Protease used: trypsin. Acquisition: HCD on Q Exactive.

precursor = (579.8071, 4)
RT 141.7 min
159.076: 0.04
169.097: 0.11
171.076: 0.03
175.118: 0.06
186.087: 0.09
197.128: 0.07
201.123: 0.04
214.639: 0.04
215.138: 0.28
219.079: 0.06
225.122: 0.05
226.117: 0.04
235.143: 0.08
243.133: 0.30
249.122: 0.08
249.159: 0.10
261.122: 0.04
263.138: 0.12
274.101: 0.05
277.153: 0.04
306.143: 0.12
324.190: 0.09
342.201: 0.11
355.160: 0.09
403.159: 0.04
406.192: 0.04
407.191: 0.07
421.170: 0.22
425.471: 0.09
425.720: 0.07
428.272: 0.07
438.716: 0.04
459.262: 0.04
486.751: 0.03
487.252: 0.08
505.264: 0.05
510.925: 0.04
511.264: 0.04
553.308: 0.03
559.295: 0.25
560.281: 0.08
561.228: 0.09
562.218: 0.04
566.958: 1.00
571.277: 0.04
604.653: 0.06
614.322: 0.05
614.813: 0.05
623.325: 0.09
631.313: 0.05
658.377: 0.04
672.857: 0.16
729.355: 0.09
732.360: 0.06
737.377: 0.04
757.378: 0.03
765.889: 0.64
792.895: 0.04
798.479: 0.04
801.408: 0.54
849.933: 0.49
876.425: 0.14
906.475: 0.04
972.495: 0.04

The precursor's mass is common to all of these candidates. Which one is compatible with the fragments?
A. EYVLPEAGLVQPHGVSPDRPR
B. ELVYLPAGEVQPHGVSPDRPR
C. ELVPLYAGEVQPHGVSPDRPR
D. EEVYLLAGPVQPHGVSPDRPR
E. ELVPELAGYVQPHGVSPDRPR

(B)

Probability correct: 99%
Peak assignments: y1 +R = 175.118; y3 +RP = 428.272; y3++ = 214.639; y10++ = 559.295; y11++ +Q = 623.325; y12++ +V = 672.857; y13++ +E = 737.377; y14++ +G = 765.889; y14+++ = 510.925; y15++ +A = 801.408; y16++ +P = 849.933; y16+++ = 566.958; y17++ +L = 906.475; y17+++ = 604.653; b2 +EL = 243.133; b3 +V = 342.201; b4 +Y = 505.264; b9 = 972.495; y11-H2O++ = 614.322; y11-NH3++ = 614.813; y14-NH3++ = 757.378; y15-NH3++ = 792.895; b2-H2O = 225.122; b3-H2O = 324.190; b4-H2O = 487.252; a2 = 215.138; internal PA = 169.097; internal QP = 226.117; internal VY-CO = 235.143; internal YL-CO = 249.159; internal VY = 263.138; internal YL = 277.153; internal PAGE = 355.160